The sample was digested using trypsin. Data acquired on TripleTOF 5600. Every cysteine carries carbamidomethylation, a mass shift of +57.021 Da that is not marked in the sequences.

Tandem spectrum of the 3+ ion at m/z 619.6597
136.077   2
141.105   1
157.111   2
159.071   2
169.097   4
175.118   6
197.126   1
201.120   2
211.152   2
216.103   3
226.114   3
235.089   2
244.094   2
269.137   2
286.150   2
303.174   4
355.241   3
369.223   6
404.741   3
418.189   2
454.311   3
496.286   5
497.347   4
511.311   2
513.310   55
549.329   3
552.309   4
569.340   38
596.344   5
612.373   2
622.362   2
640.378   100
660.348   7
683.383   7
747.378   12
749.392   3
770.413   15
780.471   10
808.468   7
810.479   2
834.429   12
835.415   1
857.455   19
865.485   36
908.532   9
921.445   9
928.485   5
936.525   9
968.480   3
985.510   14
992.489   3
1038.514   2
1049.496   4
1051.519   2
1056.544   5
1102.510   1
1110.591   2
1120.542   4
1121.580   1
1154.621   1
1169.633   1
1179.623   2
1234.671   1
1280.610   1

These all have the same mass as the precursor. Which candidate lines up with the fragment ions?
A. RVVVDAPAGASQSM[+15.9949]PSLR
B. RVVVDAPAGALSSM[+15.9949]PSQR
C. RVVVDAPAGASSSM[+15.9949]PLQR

Answer: C

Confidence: 0.99
Fragment ions:
mz,ion
640.378,b(6)
513.310,y(4)
569.340,b(5)
865.485,b(9)
770.413,y(7)-CH4SO
985.510,y(10)-CH4SO
747.378,y(6)
834.429,y(7)
780.471,a(8)
936.525,b(10)
921.445,y(8)
908.532,a(10)
660.348,y(5)
808.468,b(8)
683.383,y(6)-CH4SO
175.118,y(1)
369.223,b(7) 2+
1056.544,y(11)-CH4SO
928.485,y(9)-CH4SO
496.286,y(4)-NH3
169.097,int AP
552.309,b(5)-NH3
1120.542,y(11)
1049.496,y(10)
303.174,y(2)
454.311,b(4)
992.489,y(9)
355.241,b(3)
404.741,b(8) 2+
622.362,b(6)-H2O
1110.591,b(12)
1179.623,b(13)-H2O
286.150,y(2)-NH3
1102.510,y(11)-H2O